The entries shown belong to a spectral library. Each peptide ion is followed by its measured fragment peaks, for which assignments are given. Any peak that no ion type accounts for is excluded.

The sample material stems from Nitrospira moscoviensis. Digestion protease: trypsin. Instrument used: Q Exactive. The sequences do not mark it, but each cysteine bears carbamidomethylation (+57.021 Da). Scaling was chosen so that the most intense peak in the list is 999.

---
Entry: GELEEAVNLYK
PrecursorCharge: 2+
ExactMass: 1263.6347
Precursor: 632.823
mass_to_charge: [102.06, 129.10, 130.09, 136.07, 147.11, 159.08, 187.07, 285.15, 300.15, 310.18, 327.20, 423.26, 537.30, 636.36, 707.40, 836.45, 965.49]
intensity: [163, 539, 218, 507, 471, 645, 999, 223, 294, 363, 114, 132, 148, 200, 216, 510, 168]
ann: ["imm E", "y1-H2O", "y1-NH3", "imm Y", "y1", "a2", "b2", "int AVN", "b3", "y2", "int VNL", "y3", "y4", "y5", "y6", "y7", "y8"]
How sure: 99%

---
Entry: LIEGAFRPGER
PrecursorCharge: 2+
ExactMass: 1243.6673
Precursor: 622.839
mass_to_charge: [86.10, 102.06, 112.09, 120.08, 175.12, 199.18, 227.17, 356.22, 441.21, 445.23, 458.23, 509.75, 566.30, 770.41, 787.44, 872.44, 1001.48, 1018.49, 1070.55, 1114.56]
intensity: [999, 55, 111, 124, 837, 917, 267, 65, 87, 506, 449, 162, 135, 67, 109, 240, 382, 74, 133, 79]
ann: ["imm L/I", "imm E", "imm R-NH3", "imm F", "y1", "a2", "b2", "b3", "y4-NH3", "y8^2", "y4", "y9^2", "y10^2", "b7-NH3", "b7", "y8-NH3", "y9-NH3", "y9", "b10", "y10-NH3"]
How sure: 99%